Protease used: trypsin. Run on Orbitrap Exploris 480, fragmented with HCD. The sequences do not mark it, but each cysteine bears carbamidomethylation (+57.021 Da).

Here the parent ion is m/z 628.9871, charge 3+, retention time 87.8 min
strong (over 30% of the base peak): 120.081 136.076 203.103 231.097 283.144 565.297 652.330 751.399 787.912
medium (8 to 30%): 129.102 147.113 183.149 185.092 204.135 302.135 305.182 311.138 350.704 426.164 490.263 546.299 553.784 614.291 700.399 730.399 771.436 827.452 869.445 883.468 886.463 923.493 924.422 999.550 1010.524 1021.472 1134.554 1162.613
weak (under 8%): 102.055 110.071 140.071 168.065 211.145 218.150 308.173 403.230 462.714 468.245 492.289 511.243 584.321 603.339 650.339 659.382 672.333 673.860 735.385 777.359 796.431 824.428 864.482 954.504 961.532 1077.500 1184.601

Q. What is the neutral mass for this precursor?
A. (m/z − 1.00728) × 3 = 1883.939 Da.

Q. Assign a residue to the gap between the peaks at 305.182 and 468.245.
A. That is a gap of 163.063, so it matches tyrosine (Y) (residue mass 163.063).

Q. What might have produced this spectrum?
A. FYDLNRDPIVSPYTGK
Estimated probability: 0.99

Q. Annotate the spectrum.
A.
120.081	imm. F
129.102	y1-H2O
136.076	imm. Y
147.113	y1
183.149	int(PI-CO)
185.092	int(SP)
204.135	y2
211.145	int(PI)
283.144	a2
305.182	y3
311.138	b2
426.164	b3
462.714	b7^2+
468.245	y4
511.243	b8^2+
565.297	y5
652.330	y6
673.860	y12^2+
730.399	y13^2+
751.399	y7
787.912	y14^2+
864.482	y8
869.445	y15^2+
924.422	b7
961.532	y9
1021.472	b8
1134.554	b9
Probably co-isolated: TEALGLHYLDAPISGGAAK, 3+, precursor 628.67. Ions: y2 218.150, b2 231.097, b3 302.135, y5 403.230, y6 490.263, y8 700.399, y9 771.436, y10 886.463, y11 999.550, y12 1162.613, b11 1184.601